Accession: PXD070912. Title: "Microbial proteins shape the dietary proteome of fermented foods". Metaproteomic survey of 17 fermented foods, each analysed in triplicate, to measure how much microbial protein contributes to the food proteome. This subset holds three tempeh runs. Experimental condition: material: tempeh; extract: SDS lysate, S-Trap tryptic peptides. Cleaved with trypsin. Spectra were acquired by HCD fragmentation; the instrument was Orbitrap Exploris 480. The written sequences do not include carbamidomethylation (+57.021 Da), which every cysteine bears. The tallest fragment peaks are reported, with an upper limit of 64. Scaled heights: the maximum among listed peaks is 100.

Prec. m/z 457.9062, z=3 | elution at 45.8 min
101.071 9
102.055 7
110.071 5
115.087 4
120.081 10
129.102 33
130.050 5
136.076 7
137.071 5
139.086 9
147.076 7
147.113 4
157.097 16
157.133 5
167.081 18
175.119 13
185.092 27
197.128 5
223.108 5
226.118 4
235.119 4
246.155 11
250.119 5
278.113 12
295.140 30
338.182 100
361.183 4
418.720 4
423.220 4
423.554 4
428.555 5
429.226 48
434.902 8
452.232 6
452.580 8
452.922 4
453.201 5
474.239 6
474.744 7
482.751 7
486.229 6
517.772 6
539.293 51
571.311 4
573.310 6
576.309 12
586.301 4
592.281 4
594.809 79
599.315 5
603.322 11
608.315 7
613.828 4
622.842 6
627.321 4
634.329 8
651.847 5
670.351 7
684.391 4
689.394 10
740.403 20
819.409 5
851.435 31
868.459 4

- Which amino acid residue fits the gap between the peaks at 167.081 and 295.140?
  The peaks are 128.059 apart, matching glutamine (Q) with residue mass 128.059.

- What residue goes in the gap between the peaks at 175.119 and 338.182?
  The gap comes to 163.063. The residue that fits is tyrosine (Y), residue mass 163.063.

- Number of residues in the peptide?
  11 residues long.

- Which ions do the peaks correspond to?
  101.071 (imm(Q)), 136.076 (imm(Y)), 139.086 (a2), 167.081 (b2), 175.119 (y1), 226.118 (int. PQ), 278.113 (b3-NH3), 295.140 (b3), 338.182 (y2), 418.720 (y6++), 434.902 (y10+++), 452.232 (parent-NH3+++), 474.239 (y7-NH3++), 474.744 (y7-NH3++ M+1), 482.751 (y7++), 517.772 (b9++), 539.293 (y8++), 592.281 (y4-NH3), 594.809 (y9-NH3++), 603.322 (y9++), 651.847 (y10++), 819.409 (y6-NH3)

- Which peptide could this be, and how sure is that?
  - S[Dehydrated]PQLQNLRDYR (confidence 0.90)